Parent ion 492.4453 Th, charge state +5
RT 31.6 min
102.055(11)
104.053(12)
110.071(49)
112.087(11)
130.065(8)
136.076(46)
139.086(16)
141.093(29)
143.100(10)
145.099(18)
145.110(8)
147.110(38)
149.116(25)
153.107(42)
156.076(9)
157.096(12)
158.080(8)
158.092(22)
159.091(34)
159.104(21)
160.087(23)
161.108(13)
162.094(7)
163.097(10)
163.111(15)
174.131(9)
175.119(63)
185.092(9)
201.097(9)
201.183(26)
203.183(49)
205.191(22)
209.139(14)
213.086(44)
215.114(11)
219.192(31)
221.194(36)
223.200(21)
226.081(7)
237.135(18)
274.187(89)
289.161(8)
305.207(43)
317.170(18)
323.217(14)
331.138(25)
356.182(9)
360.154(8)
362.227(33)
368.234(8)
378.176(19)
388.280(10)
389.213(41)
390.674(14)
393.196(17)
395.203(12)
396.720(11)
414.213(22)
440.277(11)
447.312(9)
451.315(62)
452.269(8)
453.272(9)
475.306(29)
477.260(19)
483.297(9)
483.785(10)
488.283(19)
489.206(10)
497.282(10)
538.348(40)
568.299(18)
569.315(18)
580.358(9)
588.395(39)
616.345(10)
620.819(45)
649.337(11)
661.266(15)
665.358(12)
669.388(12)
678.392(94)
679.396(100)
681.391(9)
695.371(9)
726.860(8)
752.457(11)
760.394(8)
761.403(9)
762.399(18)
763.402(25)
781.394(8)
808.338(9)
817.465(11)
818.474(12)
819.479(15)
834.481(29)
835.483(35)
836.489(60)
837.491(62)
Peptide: HVHDGDFK(itraq8)PDFENQVDVR [0.99]
Elemental formula: C101[13C]7H160N31[15N]O34
Monoisotopic mass: 2457.1980 Da
Precursor error: -3.2 ppm
Bonds covered: 10 of 17
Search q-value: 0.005
Source protein: Putative basement membrane-specific heparan sulfate proteoglycan core protein-like (C7M84_024879, A0A423TZT5)
Position in protein: 2-19
Protein's organism: Penaeus vannamei
Precursor neutral mass: 2457.190 Da
Residues the ladder does not order: H1-V2, H3-D6, P9-D10, F11-N13
Annotated peaks: 274.19 -> y2, 175.12 -> y1, 110.07 -> immonium H, 620.82 -> b8²⁺, 389.21 -> y3, 331.14 -> b6²⁺, 158.09 -> y1-NH3, 414.21 -> b8³⁺, 488.28 -> y4, 237.14 -> b2, 661.27 -> b6, 209.14 -> a2, 112.09 -> immonium R-NH3, 102.06 -> immonium E, 616.35 -> y5, 356.18 -> b3-H2O, 808.34 -> b7, 726.86 -> b10²⁺, 360.15 -> internal PDF

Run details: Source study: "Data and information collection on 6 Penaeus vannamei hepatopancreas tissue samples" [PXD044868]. Species sampled: Penaeus vannamei. Recorded for this sample: material: hepatopancreas; treatment: white spot syndrome virus infection; time: 12 h post infection. The proteins had been digested by trypsin. The spectra were recorded on Q Exactive HF.